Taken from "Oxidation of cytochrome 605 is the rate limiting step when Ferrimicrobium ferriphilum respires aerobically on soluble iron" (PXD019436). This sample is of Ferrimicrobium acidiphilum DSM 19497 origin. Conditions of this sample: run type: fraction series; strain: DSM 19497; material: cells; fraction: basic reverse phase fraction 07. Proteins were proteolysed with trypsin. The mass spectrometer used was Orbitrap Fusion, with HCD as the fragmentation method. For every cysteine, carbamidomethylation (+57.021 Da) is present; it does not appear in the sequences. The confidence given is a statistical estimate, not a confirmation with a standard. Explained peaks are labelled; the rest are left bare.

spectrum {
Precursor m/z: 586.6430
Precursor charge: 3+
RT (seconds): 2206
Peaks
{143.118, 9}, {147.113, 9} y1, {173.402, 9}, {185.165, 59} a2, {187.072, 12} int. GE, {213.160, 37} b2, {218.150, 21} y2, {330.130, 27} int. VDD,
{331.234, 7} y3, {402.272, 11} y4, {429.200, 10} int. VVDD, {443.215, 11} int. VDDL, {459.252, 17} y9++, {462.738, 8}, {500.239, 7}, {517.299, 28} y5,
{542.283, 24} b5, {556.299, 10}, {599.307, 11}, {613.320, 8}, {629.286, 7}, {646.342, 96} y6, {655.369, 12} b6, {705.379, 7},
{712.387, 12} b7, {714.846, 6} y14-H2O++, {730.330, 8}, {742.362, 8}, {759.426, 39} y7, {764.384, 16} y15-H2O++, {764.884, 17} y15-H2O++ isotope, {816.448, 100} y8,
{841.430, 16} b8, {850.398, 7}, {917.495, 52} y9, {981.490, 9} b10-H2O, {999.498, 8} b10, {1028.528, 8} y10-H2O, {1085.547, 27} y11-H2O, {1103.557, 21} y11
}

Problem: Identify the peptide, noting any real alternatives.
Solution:
#1 IVVDDLGETGLEDAIAK	99%

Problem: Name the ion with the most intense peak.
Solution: m/z 816.448 is y8: the last 8 residues (GLEDAIAK), charge 1+.